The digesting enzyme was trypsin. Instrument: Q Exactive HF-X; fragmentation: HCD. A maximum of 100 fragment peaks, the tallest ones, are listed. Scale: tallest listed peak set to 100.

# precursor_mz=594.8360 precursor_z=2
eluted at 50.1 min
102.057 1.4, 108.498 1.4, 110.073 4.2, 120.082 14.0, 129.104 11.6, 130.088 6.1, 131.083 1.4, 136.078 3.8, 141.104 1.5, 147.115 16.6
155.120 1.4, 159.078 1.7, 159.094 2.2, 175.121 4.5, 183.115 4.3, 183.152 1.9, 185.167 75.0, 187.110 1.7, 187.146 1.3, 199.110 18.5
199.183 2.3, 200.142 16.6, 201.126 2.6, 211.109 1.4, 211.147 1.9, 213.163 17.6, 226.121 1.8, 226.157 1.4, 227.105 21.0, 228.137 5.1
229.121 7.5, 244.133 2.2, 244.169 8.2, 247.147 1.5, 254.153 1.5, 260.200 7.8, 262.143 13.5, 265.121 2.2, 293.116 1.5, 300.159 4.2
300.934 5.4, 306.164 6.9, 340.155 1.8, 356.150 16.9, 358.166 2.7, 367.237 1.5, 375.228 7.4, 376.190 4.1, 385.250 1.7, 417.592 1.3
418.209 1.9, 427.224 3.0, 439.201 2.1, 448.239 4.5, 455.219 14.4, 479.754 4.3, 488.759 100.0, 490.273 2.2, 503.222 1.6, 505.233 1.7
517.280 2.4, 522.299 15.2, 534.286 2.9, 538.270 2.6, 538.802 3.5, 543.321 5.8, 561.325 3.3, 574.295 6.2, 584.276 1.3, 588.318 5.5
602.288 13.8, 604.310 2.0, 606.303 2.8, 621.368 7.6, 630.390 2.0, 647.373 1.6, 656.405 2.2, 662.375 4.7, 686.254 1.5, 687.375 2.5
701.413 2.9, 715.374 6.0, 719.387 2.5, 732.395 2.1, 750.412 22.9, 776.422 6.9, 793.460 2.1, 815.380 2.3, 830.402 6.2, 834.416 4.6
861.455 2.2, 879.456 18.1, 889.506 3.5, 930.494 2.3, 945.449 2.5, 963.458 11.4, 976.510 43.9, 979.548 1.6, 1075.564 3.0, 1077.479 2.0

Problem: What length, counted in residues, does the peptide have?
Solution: The peptide has 10 residues.

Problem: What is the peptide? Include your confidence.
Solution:
* VIPEEVFIDK (confidence 0.99)

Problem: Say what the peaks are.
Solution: 147.115 y1, 262.143 y2, 375.228 y3, 522.299 y4, 621.368 y5, 750.412 y6, 879.456 y7, 976.510 y8, 488.759 y8++, 213.163 b2, 129.104 y1-H2O, 130.088 y1-NH3, 244.133 y2-H2O, 732.395 y6-H2O, 479.754 y8-H2O++, 185.167 a2, 199.110 PE-CO internal, 201.126 EV-CO internal, 211.109 EV-H2O internal, 227.105 PE internal, 229.121 EV internal, 247.147 VF internal, 340.155 EEV-H2O internal, 356.150 PEE internal, 358.166 EEV internal, 376.190 EVF internal, 455.219 PEEV internal, 505.233 EEVF internal, 602.288 PEEVF internal, 715.374 PEEVFI internal, 102.057 imm. E, 120.082 imm. F
Probable second peptide in the scan: LPWHIPADLK (2+), giving 211.147 b2, 260.200 y2, 534.286 b4, 543.321 y5, 647.373 b5, 656.405 y6, 930.494 b8, 979.548 y8